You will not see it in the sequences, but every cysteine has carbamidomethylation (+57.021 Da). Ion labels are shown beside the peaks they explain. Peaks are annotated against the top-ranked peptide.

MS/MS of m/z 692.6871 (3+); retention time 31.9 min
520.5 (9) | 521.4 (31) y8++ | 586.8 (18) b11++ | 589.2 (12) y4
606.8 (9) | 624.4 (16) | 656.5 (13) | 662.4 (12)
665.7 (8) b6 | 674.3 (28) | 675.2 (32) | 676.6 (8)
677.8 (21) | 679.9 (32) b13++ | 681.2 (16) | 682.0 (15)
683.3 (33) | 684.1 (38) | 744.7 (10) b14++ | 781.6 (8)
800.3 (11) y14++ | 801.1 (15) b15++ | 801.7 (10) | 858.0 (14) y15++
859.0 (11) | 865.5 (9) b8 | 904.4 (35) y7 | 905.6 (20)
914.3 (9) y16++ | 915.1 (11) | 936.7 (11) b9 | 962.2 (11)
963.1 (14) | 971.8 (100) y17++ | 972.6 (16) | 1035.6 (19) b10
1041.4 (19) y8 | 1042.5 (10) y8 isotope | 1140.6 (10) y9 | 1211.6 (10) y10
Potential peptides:
1. K(+6.02)NLDSTTVAVHGEEIYCK(+6.02) [0.99]
Theoretical neutral mass: 2075.0396 Da | Mass error: -0.1 ppm | Share of listed intensity explained: 52% | Protein: Cysteine and glycine-rich protein 1 (Csrp1, P97315) | Protein positions: 42-59 | Protein's organism: Mus musculus | Measured neutral mass: 2075.039 Da | Order not fixed by the main ion series: S5-T6, T7-V8, G12-E13, Y16-K18

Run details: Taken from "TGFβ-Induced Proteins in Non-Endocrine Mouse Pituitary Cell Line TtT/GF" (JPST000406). Source species: Mus musculus. Experimental condition: strain: TtT/GF; material: cultured cells; silac mix: vehicle (light) and TGFβ (heavy); fraction: fraction 10. The proteins underwent trypsin digestion. For these measurements the instrument was LTQ Orbitrap. MS2 resolution: low (0.5 m/z tolerance).